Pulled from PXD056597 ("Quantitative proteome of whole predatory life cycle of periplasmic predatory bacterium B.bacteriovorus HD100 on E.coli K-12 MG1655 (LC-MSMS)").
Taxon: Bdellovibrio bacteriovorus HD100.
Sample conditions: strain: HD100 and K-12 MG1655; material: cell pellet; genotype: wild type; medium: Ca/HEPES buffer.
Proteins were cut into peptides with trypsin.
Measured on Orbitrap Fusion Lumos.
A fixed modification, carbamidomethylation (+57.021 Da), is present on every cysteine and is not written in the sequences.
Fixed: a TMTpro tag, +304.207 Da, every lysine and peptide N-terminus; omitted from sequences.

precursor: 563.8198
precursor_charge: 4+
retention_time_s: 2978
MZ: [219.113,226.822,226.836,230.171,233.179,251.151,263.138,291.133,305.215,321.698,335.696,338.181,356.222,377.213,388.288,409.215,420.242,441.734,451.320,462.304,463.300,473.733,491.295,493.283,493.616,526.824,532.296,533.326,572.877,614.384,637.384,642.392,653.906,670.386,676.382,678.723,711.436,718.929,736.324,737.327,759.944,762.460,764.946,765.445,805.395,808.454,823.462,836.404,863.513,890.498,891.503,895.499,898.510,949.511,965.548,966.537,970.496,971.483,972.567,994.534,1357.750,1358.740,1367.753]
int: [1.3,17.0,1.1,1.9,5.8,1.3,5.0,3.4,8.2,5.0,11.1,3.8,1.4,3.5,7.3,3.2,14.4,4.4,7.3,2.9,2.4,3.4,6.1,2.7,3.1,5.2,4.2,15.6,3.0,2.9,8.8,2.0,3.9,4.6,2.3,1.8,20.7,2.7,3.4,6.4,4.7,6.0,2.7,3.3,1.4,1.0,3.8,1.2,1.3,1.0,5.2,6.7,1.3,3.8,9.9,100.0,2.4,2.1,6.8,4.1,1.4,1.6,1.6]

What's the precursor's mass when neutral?
2251.250 Da = 4 × (m/z − 1.00728).

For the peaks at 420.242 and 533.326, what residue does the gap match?
The match is leucine or isoleucine (L/I): gap 113.084, residue mass 113.084.

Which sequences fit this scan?
DLHM[Oxidation]EYKPYK
Confidence: very strong

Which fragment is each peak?
y1 451.320
y2 614.384
y3 711.436
y3++ 356.222
y5++ 653.906
b1 420.242
b2 533.326
b3 670.386
b3++ 335.696
b4++ 409.215
b5++ 473.733
a3 642.392
whole tag 305.215

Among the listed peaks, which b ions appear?
b1, b2, b3, b4 and b5.

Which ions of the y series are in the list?
y1, y2, y3 and y5.